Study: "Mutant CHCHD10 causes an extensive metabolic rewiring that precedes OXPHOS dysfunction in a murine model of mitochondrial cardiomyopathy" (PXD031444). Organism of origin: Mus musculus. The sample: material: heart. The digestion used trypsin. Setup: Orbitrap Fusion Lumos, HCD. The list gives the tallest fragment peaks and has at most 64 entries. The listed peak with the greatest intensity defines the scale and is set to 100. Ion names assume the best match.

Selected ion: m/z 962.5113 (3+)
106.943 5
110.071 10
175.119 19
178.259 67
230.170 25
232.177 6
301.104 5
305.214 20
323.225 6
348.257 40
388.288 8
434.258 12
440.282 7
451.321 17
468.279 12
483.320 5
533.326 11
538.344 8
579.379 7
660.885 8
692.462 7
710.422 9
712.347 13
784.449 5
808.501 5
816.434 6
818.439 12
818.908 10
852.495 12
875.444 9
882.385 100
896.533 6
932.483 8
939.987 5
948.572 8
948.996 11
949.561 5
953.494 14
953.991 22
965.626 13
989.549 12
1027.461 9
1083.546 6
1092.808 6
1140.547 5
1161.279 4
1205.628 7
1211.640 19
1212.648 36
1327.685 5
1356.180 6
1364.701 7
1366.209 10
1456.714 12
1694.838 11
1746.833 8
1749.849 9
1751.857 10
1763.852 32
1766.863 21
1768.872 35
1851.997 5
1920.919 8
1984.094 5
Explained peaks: 451.321 (y1) | 579.379 (y2) | 692.462 (y3) | 852.495 (y4) | 989.549 (y5) | 1205.628 (y7) | 1920.919 (y13) | 434.258 (b1) | 533.326 (b2) | 965.626 (b3) | 483.320 (b3^2) | 660.885 (b6^2) | 710.422 (b7^2) | 948.996 (b11^2) | 939.987 (b11-H2O^2) | 110.071 (Imm-H) | 305.214 (cleaved tag)
Likeliest peptide: [TMTpro]-EVK[TMTpro]PEEVTC[Carbamidomethyl]SEHC[Carbamidomethyl]LQK[TMTpro]
Chance of being right: 0.90
PTMs: a TMTpro tag on the N-terminus, a TMTpro tag on K3, carbamidomethylation on C9, carbamidomethylation on C13 and a TMTpro tag on K16 | Chemical formula: C105[13C]21H208N26[15N]6O39S2 | Calculated mass: 2884.5245 Da | Bonds covered: 11 of 15 | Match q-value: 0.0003 | Protein match: Mitochondrial import inner membrane translocase subunit Tim9 (Timm9, Q9WV98) | Protein positions: 40-55
Further peaks fit a co-eluting peptide: [TMTpro]-YEDSNNLGTSHLLR, charge 2, m/z 962.00; its peaks: 175.119 (y1) | 538.344 (y4) | 712.347 (b3) | 896.533 (y8) | 1027.461 (b6) | 1140.547 (b7)